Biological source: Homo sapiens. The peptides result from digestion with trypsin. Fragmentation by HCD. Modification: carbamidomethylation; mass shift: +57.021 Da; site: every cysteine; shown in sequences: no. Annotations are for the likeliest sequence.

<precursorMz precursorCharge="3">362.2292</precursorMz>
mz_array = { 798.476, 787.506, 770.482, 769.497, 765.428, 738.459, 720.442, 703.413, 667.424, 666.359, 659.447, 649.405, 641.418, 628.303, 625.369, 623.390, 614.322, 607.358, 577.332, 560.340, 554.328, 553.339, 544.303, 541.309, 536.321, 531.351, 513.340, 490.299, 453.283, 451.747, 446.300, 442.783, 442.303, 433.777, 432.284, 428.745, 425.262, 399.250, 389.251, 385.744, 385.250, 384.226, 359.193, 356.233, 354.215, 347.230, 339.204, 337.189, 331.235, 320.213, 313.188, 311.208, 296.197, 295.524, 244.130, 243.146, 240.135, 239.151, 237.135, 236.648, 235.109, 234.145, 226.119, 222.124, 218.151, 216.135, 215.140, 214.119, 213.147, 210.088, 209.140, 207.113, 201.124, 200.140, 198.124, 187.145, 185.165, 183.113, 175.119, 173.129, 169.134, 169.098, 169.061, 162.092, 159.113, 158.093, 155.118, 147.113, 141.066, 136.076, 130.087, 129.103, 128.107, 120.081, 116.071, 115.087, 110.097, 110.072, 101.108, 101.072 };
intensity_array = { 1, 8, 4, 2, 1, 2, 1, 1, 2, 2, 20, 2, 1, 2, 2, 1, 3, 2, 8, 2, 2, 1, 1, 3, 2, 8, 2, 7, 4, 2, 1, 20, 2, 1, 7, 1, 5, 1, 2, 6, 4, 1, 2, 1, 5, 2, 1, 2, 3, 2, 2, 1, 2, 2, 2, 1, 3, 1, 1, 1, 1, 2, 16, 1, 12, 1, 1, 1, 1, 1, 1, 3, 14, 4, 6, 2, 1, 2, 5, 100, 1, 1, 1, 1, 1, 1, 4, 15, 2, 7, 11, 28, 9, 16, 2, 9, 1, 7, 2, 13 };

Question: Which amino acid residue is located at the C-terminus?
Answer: K = lysine.

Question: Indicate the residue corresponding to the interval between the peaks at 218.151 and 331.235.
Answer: Here the gap is 113.084, a match for leucine or isoleucine (L/I) with its residue mass of 113.084.

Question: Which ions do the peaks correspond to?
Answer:
y1 +K: 147.11
y2 +A: 218.15
y3 +I: 331.24
y4 +T: 432.28
y5 +V: 531.35
y6 +K: 659.45
y7 +Q: 787.51
y8²⁺ +P: 442.78
y8³⁺: 295.52
b2 +TV: 201.12
b5 +PQK: 554.33
y1-H2O: 129.10
y1-NH3: 130.09
y2-H2O: 200.14
y5-H2O: 513.34
y7-H2O: 769.50
y7-NH3: 770.48
y7-H2O²⁺: 385.25
y7-NH3²⁺: 385.74
y8-H2O²⁺: 433.78
b2-H2O: 183.11
b5-H2O: 536.32
b8-H2O²⁺: 425.26
a2: 173.13
internal TI-CO: 187.15
internal PQ-CO: 198.12
internal TI: 215.14
internal PQ: 226.12
internal PQK: 354.22
internal QKV: 356.23
internal KVTI: 442.30
internal VPQK: 453.28
Imm-Q: 101.07
Imm-K: 101.11

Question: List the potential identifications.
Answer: TVPQKVTIAK [99%]